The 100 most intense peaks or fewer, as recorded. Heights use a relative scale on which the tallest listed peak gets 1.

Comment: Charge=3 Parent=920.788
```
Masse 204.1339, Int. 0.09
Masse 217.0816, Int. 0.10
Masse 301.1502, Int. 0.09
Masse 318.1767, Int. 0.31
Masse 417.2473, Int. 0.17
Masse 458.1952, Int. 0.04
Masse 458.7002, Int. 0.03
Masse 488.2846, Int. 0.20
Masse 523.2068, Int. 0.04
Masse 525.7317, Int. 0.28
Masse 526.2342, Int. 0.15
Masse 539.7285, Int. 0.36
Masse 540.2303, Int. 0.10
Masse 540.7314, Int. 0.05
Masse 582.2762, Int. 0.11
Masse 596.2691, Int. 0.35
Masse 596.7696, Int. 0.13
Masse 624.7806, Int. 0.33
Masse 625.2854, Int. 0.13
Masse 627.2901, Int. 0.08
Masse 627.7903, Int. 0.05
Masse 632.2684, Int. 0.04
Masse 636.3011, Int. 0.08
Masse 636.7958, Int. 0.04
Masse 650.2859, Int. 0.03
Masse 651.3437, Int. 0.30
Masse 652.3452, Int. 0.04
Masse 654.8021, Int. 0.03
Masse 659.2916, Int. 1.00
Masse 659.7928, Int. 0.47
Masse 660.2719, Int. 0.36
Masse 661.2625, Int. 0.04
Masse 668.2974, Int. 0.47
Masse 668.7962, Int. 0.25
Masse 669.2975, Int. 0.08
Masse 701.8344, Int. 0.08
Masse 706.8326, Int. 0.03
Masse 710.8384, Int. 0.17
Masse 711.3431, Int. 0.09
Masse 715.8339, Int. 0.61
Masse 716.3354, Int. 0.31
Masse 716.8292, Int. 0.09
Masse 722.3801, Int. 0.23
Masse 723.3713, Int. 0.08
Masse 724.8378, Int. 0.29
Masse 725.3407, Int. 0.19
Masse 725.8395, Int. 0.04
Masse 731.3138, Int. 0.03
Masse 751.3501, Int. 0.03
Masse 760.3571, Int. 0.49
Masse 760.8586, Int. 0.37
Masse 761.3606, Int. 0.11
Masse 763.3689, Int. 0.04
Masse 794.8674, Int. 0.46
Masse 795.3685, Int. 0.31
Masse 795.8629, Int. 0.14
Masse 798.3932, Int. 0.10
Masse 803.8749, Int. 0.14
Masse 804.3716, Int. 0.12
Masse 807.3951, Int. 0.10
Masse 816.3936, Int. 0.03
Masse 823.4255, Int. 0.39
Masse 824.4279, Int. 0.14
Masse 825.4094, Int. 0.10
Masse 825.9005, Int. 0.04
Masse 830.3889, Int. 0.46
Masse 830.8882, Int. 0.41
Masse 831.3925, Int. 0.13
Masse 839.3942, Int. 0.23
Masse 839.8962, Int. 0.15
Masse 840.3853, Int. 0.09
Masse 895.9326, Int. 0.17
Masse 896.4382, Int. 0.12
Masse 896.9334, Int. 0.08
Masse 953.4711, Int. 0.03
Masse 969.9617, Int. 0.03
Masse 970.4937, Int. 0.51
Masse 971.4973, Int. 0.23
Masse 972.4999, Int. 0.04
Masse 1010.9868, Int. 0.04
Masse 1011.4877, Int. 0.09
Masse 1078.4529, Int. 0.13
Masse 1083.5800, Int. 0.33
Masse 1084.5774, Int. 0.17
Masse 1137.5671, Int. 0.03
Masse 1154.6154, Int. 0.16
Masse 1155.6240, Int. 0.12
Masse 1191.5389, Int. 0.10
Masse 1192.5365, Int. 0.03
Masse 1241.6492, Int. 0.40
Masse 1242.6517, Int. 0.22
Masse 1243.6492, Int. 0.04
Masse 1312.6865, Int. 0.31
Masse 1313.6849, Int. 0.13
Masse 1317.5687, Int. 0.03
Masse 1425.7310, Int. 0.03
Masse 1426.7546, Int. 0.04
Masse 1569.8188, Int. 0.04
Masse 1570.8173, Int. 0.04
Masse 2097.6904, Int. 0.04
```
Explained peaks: y2 +GK = 204.1339; y3 +N = 318.1767; y4 +V = 417.2473; y5 +A = 488.2846; y6 +Y = 651.3437; y7 +A = 722.3801; y8 +T = 823.4255; y9 +F = 970.4937; y10 +L = 1083.5800; y11 +A = 1154.6154; y12 +S = 1241.6492; y13 +A = 1312.6865; y16 +GSL = 1569.8188; b4 = 523.2068; b5 +H = 660.2719; b8++ +PTG = 458.1952; b9 +Y = 1078.4529; b9++ = 539.7285; b10 +L = 1191.5389; b10++ = 596.2691; b11++ +G = 624.7806; b12++ +S = 668.2974; b13++ +L = 724.8378; b14++ +A = 760.3571; b15++ +S = 803.8749; b16++ +A = 839.3942; b17++ +L = 895.9326; y3-NH3 = 301.1502; y9-NH3 = 953.4711; b12-H2O = 1317.5687; b12-H2O++ = 659.2916; b13-H2O++ = 715.8339; b14-H2O++ = 751.3501; b15-H2O++ = 794.8674; b16-H2O++ = 830.3889; b19-H2O++ = 1010.9868; a5 = 632.2684; b8++ isotope = 458.7002; b9++ isotope = 540.2303; b9++ 2nd isotope = 540.7314; b10++ isotope = 596.7696; b11++ isotope = 625.2854; y6 isotope = 652.3452; b12-H2O++ isotope = 659.7928; b12++ isotope = 668.7962; b12++ 2nd isotope = 669.2975; b13-H2O++ isotope = 716.3354; b13++ isotope = 725.3407; b13++ 2nd isotope = 725.8395; b14++ isotope = 760.8586; b14++ 2nd isotope = 761.3606; b15-H2O++ isotope = 795.3685; b15-H2O++ 2nd isotope = 795.8629; b15++ isotope = 804.3716; y8 isotope = 824.4279; b16-H2O++ isotope = 830.8882; b16-H2O++ 2nd isotope = 831.3925; b16++ isotope = 839.8962; b17++ isotope = 896.4382; b17++ 2nd isotope = 896.9334; y9 isotope = 971.4973; y9 2nd isotope = 972.4999; b19-H2O++ isotope = 1011.4877; y10 isotope = 1084.5774; y11 isotope = 1155.6240; b10 isotope = 1192.5365; y12 isotope = 1242.6517; y12 2nd isotope = 1243.6492; y13 isotope = 1313.6849; y16 isotope = 1570.8173
Potential peptides: {"M(+15.99)THHHPTGYLGSLASALFTAYAVNGK": "99%"}
Mods: oxidation on M1
Calculated mass: 2759.3490 Da
Bond coverage: 19 of 25
Protein: ADP-ribosylhydrolase ARH1 (Adprh, P54923)
Protein positions: 166-191
Organism: Mus musculus
Observed mass: 2759.342 Da
Order not shown by the fragments: M1-H4, P6-G8, G25-K26

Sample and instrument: This sample is of Mus musculus origin. The digesting enzyme was trypsin. The instrument in this experiment was Q Exactive; ions were fragmented by HCD.